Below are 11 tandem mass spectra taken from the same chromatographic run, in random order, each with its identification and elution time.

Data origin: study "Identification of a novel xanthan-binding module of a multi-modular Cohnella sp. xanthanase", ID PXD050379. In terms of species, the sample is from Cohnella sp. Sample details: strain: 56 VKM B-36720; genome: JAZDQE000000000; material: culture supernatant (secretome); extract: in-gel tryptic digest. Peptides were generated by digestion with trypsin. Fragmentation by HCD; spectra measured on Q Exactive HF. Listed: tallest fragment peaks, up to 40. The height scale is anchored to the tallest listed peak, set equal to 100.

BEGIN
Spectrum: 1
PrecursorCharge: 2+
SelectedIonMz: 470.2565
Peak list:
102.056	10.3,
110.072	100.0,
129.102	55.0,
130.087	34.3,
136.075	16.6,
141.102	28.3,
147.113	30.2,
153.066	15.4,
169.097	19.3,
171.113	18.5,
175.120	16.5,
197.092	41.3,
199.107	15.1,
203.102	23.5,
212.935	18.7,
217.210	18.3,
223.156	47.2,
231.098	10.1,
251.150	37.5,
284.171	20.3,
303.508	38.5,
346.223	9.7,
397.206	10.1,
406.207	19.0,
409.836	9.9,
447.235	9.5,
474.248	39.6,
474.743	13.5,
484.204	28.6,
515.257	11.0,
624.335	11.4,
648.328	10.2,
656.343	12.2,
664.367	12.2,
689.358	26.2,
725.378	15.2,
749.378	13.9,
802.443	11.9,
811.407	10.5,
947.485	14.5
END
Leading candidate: HILEYHK
Probability: 0.98
Labelled peaks: 110.07 (immonium H), 129.10 (y1-H2O+), 223.16 (a2+), 251.15 (b2+), 130.09 (y1-NH3+), 147.11 (y1+), 689.36 (y5+), 284.17 (y2+), 136.08 (immonium Y), 656.34 (b5+), 802.44 (y6+), 102.06 (immonium E), 397.21 (b6++), 346.22 (b3-H2O+), 447.24 (y3+)
tR = 25.2 min

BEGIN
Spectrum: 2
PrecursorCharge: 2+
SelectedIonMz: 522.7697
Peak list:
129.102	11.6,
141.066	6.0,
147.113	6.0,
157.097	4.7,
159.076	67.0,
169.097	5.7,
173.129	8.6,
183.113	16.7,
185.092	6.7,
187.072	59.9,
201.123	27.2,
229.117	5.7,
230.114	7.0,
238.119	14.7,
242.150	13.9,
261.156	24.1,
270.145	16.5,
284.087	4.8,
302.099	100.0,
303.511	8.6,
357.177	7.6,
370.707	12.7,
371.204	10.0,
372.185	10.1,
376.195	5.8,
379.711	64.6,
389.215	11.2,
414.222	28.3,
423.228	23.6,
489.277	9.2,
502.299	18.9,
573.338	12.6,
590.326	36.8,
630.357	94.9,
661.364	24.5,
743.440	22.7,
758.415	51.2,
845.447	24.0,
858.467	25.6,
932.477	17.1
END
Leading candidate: DADLGALQNK
Probability: 0.99
Labelled peaks: 302.10 (b3+), 630.36 (y6+), 159.08 (a2+), 187.07 (b2+), 858.47 (y8+), 261.16 (y2+), 743.44 (y7+), 502.30 (y4+), 242.15 (int(LQ)), 573.34 (y5+), 129.10 (y1-H2O+), 389.22 (y3+), 372.19 (y3-NH3+), 371.20 (y3-H2O+), 357.18 (int(ADLG)), 147.11 (y1+), 229.12 (int(DL)), 284.09 (b3-H2O+)
Likely co-fragmented peptide: LSSPATLNSR, charge 2, m/z 523.29; its peaks: 201.12 (b2+), 376.20 (y3+), 489.28 (y4+), 590.33 (y5+), 661.36 (y6+), 758.42 (y7+), 845.45 (y8+), 932.48 (y9+)
tR = 36.4 min

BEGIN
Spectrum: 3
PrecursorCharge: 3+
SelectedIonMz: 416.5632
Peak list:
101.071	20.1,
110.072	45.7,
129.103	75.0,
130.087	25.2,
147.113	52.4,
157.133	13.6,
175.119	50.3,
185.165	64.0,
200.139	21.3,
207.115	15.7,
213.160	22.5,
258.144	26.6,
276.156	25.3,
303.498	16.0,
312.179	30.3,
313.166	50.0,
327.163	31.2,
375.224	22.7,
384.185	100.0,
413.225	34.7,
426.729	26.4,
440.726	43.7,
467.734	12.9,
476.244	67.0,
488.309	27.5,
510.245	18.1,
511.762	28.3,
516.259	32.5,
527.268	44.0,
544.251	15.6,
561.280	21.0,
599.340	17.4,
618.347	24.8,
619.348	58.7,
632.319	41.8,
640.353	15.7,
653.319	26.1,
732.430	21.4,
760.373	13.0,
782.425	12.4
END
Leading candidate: QRFEAQLVEK
Probability: 0.99
Labelled peaks: 129.10 (y1-H2O+), 147.11 (y1+), 632.32 (b5+), 488.31 (y4+), 258.14 (y2-H2O+), 276.16 (y2+), 130.09 (y1-NH3+), 375.22 (y3+), 561.28 (b4+), 101.07 (a1+), 599.34 (y5-NH3+), 544.25 (b4-NH3+), 760.37 (b6+)
tR = 35.4 min

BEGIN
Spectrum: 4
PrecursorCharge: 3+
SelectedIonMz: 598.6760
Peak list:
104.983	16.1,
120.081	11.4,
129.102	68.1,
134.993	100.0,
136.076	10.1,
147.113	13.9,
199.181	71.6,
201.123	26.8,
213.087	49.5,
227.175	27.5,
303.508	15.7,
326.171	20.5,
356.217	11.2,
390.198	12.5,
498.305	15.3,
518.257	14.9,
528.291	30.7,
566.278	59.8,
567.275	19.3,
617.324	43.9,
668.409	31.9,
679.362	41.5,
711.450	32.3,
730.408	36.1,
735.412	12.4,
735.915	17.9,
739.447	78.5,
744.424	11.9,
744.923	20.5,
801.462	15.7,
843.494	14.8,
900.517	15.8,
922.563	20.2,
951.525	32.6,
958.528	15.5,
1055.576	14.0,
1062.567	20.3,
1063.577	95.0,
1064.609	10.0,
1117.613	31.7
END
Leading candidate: RLLDLGAPDIIVQNEK
Probability: 0.99
Labelled peaks: 739.45 (b7+), 129.10 (y1-H2O+), 617.32 (y5+), 730.41 (y6+), 951.53 (b9+), 711.45 (a7+), 668.41 (b6+), 528.29 (y9++), 326.17 (int(PDI)), 958.53 (y8+), 498.31 (b4+), 518.26 (y4+), 843.49 (y7+), 1055.58 (y9+), 147.11 (y1+), 390.20 (y3+), 1064.61 (b10+)
tR = 52.9 min

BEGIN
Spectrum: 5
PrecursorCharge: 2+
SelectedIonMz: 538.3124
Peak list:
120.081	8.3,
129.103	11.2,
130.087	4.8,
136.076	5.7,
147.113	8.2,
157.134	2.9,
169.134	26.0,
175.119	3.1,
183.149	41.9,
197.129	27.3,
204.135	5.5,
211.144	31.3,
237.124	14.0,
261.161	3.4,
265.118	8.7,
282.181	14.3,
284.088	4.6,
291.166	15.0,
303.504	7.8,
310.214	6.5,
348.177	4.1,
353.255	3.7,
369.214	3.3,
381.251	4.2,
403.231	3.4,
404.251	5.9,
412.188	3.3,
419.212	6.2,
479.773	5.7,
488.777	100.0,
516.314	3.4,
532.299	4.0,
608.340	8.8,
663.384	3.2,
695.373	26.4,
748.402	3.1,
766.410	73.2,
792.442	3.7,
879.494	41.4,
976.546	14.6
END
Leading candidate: VPLASGFLSGK
Probability: 0.99
Labelled peaks: 488.78 (y10++), 766.41 (y8+), 183.15 (int(PL-CO)), 879.49 (y9+), 211.14 (int(PL)), 197.13 (b2+), 695.37 (y7+), 169.13 (a2+), 291.17 (y3+), 976.55 (y10+), 282.18 (int(PLA)), 129.10 (y1-H2O+), 608.34 (y6+), 120.08 (immonium F), 147.11 (y1+), 310.21 (b3+), 404.25 (y4+), 479.77 (y10-H2O++), 204.14 (y2+), 130.09 (y1-NH3+), 381.25 (b4+), 353.26 (a4+), 261.16 (int(FL)), 369.21 (int(PLAS)), 748.40 (y8-H2O+)
tR = 50.2 min

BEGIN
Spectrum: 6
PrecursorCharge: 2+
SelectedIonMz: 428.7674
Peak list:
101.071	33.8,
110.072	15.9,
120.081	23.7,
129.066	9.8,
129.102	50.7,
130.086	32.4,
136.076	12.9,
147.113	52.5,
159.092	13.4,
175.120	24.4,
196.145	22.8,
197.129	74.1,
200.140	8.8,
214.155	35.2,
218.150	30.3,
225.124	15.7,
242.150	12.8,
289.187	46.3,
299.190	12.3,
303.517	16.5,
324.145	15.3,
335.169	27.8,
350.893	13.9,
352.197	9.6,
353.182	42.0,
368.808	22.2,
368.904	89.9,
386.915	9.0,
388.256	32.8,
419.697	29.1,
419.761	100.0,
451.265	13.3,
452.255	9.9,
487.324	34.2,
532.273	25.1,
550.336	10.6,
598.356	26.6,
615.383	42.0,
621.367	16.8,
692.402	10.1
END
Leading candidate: QIQVVAAK
Probability: 0.99
Labelled peaks: 419.76 (parent-H2O++), 147.11 (y1+), 129.10 (y1-H2O+), 289.19 (y3+), 615.38 (y6+), 353.18 (b3-NH3+), 214.16 (a2+), 487.32 (y5+), 101.07 (a1+), 388.26 (y4+), 130.09 (y1-NH3+), 218.15 (y2+), 598.36 (y6-NH3+), 621.37 (b6-H2O+), 225.12 (b2-NH3+), 451.27 (b4-H2O+), 242.15 (b2+), 550.34 (b5-H2O+), 452.26 (b4-NH3+), 352.20 (b3-H2O+), 200.14 (y2-H2O+)
tR = 32.0 min

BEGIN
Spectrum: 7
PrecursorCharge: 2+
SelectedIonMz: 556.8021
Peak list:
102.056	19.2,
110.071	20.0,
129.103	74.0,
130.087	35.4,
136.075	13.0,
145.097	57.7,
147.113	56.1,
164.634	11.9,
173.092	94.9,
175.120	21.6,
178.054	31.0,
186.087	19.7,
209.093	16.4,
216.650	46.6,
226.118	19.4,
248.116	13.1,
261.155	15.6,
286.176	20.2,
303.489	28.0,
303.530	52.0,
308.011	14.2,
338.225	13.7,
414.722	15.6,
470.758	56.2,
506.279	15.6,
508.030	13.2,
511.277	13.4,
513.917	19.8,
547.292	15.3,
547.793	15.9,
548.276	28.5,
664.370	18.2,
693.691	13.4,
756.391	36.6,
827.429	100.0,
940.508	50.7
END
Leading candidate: TAIAEHETLK
Probability: 0.99
Labelled peaks: 827.43 (y7+), 173.09 (b2+), 129.10 (y1-H2O+), 145.10 (a2+), 470.76 (y8++), 147.11 (y1+), 940.51 (y8+), 756.39 (y6+), 130.09 (y1-NH3+), 286.18 (b3+), 110.07 (immonium H), 102.06 (immonium E), 547.79 (parent-H2O++), 506.28 (y9++)
tR = 28.1 min

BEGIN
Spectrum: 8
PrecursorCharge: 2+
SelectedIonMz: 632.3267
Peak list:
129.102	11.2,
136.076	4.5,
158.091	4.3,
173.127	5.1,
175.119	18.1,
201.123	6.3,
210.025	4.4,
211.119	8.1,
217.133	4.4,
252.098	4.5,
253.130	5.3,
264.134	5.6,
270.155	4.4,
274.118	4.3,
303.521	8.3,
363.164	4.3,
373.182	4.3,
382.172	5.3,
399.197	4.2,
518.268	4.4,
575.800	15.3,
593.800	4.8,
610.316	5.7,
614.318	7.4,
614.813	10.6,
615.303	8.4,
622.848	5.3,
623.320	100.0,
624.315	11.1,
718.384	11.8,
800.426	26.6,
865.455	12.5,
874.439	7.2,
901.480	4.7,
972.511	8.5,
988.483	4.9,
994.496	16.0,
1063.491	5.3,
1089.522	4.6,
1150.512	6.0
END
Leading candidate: [+42.0106]-AREFSLQNTR
Probability: 0.99
Labelled peaks: 623.32 (parent-H2O++), 175.12 (y1+), 994.50 (y8+), 575.80 (y9++), 865.46 (y7+), 718.38 (y6+), 614.32 (y5-NH3+), 874.44 (b7+), 201.12 (int(SL)), 382.17 (b3-NH3+), 253.13 (b2-NH3+), 173.13 (int(SL-CO)), 988.48 (b8+), 1089.52 (b9+), 270.16 (b2+), 518.27 (y4+), 373.18 (y3-NH3+), 158.09 (y1-NH3+), 399.20 (b3+)
tR = 36.9 min

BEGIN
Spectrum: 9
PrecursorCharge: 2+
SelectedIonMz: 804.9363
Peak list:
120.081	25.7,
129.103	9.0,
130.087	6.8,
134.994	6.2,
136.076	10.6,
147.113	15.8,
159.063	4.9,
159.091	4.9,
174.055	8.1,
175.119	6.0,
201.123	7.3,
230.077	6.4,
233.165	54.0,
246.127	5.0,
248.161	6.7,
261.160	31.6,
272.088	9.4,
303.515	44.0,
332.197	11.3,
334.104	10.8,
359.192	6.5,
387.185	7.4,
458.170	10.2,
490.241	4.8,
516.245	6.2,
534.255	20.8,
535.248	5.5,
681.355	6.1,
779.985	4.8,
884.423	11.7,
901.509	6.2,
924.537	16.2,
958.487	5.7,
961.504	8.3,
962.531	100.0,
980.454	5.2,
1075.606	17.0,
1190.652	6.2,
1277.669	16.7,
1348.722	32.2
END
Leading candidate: FIASDIPAILEYTR
Probability: 0.99
Labelled peaks: 962.53 (y8+), 233.17 (a2+), 1348.72 (y12+), 261.16 (b2+), 120.08 (immonium F), 534.26 (b5+), 1075.61 (y9+), 1277.67 (y11+), 332.20 (b3+), 136.08 (immonium Y), 387.19 (int(IASD)), 1190.65 (y10+), 516.25 (b5-H2O+), 681.36 (y5+), 175.12 (y1+)
tR = 61.4 min

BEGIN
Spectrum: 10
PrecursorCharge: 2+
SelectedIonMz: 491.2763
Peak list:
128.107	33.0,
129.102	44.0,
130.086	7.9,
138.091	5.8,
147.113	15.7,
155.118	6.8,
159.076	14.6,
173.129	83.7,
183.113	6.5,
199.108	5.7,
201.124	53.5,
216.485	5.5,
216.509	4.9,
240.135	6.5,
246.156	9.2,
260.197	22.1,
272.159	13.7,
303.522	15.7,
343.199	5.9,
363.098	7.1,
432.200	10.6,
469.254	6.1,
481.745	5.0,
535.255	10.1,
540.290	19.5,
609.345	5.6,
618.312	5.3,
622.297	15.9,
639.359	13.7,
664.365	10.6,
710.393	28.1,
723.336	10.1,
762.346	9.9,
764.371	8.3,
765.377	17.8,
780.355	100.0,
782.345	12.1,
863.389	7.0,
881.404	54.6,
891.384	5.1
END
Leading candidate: TGIAVAGAHGK
Probability: 0.99
Labelled peaks: 129.10 (y1-H2O+), 710.39 (y8+), 540.29 (y6+), 147.11 (y1+), 159.08 (b2+), 272.16 (b3+), 639.36 (y7+), 130.09 (y1-NH3+), 469.25 (y5+), 343.20 (b4+)
tR = 25.1 min

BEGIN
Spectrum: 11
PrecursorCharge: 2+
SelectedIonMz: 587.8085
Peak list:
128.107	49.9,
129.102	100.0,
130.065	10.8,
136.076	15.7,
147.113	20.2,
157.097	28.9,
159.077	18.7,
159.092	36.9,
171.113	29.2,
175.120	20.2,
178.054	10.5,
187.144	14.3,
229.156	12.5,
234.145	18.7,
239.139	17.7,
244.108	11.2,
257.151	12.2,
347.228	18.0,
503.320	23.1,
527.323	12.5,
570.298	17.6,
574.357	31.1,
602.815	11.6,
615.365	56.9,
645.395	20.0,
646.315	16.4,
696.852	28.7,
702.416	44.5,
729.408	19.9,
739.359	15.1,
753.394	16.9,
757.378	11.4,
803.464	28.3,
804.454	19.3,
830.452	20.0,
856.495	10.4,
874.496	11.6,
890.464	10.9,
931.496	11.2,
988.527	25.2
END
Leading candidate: WGTTNPVIMR
Probability: 0.99
Labelled peaks: 615.37 (y5+), 159.09 (immonium W), 988.53 (y9+), 175.12 (y1+), 830.45 (y7+), 729.41 (y6+), 931.50 (y8+), 244.11 (b2+)
tR = 45.7 min